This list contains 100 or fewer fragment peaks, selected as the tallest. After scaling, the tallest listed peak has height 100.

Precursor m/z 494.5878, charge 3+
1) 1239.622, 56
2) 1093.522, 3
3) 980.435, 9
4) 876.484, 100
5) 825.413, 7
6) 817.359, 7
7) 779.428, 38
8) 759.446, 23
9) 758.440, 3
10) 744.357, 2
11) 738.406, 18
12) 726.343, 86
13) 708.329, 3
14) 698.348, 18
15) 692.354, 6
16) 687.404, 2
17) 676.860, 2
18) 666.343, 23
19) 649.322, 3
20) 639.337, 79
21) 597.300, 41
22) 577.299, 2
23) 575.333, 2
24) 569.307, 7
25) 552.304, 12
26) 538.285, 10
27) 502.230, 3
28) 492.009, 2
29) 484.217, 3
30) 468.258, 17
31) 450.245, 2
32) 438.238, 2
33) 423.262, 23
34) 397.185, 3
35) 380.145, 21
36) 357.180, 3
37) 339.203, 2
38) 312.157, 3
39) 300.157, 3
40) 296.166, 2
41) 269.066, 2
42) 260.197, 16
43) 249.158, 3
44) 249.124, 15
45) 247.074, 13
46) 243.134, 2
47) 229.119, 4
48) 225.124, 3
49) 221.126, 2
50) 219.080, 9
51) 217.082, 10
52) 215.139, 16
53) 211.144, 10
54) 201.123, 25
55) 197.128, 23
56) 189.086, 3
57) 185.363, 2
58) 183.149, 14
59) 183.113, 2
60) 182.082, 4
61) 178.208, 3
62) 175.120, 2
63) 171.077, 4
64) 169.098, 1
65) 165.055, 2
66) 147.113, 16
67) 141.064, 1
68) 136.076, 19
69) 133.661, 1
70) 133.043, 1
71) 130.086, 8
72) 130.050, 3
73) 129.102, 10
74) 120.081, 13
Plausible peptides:
  ELSREEVSEYLK	near certain, 99%
Explained intensity: 55%
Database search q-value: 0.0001
Residues the ladder does not order: S3-E6
Assignments: y1-H2O 129.10, y1-NH3 130.09, imm Y 136.08, y1 147.11, internal-LS-H2O 183.11, internal-SE-CO 189.09, internal-LS 201.12, a2 215.14, internal-SE 217.08, b2-H2O 225.12, internal-EV 229.12, b2 243.13, y2 260.20, b3-H2O 312.16, internal-SEY 380.15, y3 423.26, b4-H2O 468.26, internal-SREE 502.23, y4 552.30, b5-H2O 597.30, y5 639.34, y11++ 676.86, b6-H2O 726.34, y6 738.41, b6 744.36, b7-H2O 825.41, y10 1239.62

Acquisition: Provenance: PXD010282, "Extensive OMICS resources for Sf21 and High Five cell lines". The study's record names Spodoptera frugiperda and Trichoplusia ni. Recorded for this sample: strain: High Five; material: cells; extract: tryptic peptides, high pH reversed-phase prefractionated; method: MaxQuant Andromeda peak list, HCD FTMS. The proteins had been digested by trypsin. Charge deconvolution was applied to those fragments whose charge was readable.